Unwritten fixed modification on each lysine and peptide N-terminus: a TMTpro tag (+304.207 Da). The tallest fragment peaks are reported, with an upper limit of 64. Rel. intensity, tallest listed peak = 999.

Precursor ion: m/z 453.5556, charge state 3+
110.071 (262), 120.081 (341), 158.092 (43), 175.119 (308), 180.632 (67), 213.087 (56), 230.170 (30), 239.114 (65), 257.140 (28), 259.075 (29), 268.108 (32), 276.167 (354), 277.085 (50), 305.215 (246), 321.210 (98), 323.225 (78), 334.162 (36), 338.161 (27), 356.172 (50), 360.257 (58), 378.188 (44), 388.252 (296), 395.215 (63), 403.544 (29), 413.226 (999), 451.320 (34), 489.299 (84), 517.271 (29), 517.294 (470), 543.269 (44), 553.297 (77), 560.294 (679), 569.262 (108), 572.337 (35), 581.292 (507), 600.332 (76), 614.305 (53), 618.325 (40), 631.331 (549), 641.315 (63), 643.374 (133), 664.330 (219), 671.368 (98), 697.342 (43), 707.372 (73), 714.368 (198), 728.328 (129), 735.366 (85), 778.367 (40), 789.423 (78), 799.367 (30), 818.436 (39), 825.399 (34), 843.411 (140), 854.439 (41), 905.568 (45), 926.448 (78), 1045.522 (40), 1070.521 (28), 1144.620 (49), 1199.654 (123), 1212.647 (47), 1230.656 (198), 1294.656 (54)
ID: M(+15.99)EM(+15.99)AFHTR [0.99]
PTMs: oxidation on M1 and oxidation on M3 | Chemical formula: C51[13C]7H92N14[15N]2O17S2 | Monoisotopic mass: 1357.6443 Da | Error: +0.5 ppm | Backbone bonds with an ion: 6 of 7 | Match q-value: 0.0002 | Taxon: Mus musculus | Precursor neutral mass: 1357.645 Da
Marked peaks: 413.226 (y3), 560.294 (y4), 631.331 (y5), 581.292 (b2), 517.294 (b2-CH4SO), 276.167 (y2), 120.081 (Imm-F), 175.119 (y1), 110.071 (Imm-H), 305.215 (tag ion), 664.330 (b3-CH4SO), 714.368 (y6-CH4SO), 843.411 (y7-CH4SO), 728.328 (b3), 735.366 (b4-CH4SO), 553.297 (a2), 239.114 (internal-HT), 395.215 (y3-H2O), 614.305 (y5-NH3), 356.172 (internal-AFH), 277.085 (internal-EM(+15.99)), 543.269 (y4-NH3), 158.092 (y1-NH3), 778.367 (y6), 799.367 (b4), 259.075 (internal-EM(+15.99)-H2O)

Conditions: The analysed material came from Mus musculus. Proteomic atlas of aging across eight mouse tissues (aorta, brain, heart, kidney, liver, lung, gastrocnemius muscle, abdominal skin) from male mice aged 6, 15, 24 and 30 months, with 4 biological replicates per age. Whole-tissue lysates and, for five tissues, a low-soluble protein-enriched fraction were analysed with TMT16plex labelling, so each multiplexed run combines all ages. Sample conditions: strain: C57BL/6J; genotype: wild type; mixed in run: ages 6, 15, 24 and 30 months. Proteolytic enzyme: trypsin. Which instrument? Orbitrap Fusion Lumos.